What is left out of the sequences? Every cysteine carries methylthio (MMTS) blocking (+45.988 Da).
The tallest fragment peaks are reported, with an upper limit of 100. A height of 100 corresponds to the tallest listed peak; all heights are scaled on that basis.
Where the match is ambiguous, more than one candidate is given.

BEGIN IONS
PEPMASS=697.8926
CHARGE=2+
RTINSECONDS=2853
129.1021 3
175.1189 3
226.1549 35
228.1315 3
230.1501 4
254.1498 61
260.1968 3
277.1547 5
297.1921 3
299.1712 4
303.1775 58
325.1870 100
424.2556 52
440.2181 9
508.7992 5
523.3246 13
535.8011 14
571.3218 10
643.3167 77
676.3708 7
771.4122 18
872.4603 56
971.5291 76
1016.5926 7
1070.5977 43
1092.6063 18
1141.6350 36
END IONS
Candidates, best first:
#1 [Delta:H(2)C(2)]-NLAVVTKPGADQR: 85%
Modifications: an acetaldehyde adduct on the N-terminus
Monoisotopic mass: 1393.7678 Da
Mass error: +2.1 ppm
Precursor neutral mass: 1393.771 Da
Fragment assignments: 175.1189 y1; 226.1549 a2; 230.1501 int TK; 254.1498 b2; 297.1921 a3; 303.1775 y2; 325.1870 b3; 424.2556 b4; 523.3246 b5; 535.8011 y10^2; 571.3218 y11^2; 643.3167 y6; 771.4122 y7; 872.4603 y8; 971.5291 y9; 1070.5977 y10; 1092.6063 b11; 1141.6350 y11

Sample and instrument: For digestion, trypsin was used. Note that the instrument was LTQ Orbitrap Elite.